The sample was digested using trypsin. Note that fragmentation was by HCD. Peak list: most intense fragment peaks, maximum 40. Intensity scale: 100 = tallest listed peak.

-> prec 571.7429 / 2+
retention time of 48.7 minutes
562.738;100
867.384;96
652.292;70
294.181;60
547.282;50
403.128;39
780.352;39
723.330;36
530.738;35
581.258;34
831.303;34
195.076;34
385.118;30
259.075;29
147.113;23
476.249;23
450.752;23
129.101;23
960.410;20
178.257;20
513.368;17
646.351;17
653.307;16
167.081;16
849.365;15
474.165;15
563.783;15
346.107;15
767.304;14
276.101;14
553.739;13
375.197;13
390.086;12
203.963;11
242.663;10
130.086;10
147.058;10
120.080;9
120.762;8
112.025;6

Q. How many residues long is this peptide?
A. Number of residues: 11.

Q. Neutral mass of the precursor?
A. It comes to 1141.471 Da, via (m/z − 1.00728) × 2.

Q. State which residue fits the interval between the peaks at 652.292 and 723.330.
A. Gap: 71.038 | Match: alanine (A) | Residue mass: 71.037

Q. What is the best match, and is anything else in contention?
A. QM(+15.99)SGAAGDDFK
P(correct): 0.99

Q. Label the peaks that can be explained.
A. 147.113 (y1); 294.181 (y2); 581.258 (y5); 652.292 (y6); 723.330 (y7); 780.352 (y8); 867.384 (y9); 276.101 (b2); 129.101 (y1-18); 130.086 (y1-17); 259.075 (b2-17); 346.107 (b3-17); 403.128 (b4-17); 474.165 (b5-17); 562.738 (precursor-18^2); 120.080 (F immonium)